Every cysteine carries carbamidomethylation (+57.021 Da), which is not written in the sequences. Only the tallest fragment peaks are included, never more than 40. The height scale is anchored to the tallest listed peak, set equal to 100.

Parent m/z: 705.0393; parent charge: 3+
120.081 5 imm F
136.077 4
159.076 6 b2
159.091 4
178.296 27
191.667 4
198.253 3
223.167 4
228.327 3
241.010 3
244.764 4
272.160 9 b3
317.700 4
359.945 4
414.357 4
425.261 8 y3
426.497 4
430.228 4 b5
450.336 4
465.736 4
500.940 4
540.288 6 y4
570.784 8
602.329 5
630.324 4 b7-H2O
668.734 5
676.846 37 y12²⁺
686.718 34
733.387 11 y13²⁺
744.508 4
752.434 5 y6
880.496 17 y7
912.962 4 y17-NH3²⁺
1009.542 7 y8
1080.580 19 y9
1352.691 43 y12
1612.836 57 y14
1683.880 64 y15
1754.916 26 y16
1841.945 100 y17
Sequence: TGLSAAFLGNTAEQVIDHLR
Certainty: 0.99
Error: -0.1 ppm; Share of listed intensity explained: 75%; Bonds covered: 13 of 19; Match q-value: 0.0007; Observed mass: 2112.096 Da; Order not shown by the fragments: T1-G2, G9-T11, V15-I16, H18-R20

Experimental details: The peptides come from proteins digested with trypsin. Which instrument? Orbitrap Fusion Lumos. Where isotope peaks gave a fragment's charge, it was converted to its singly charged m/z.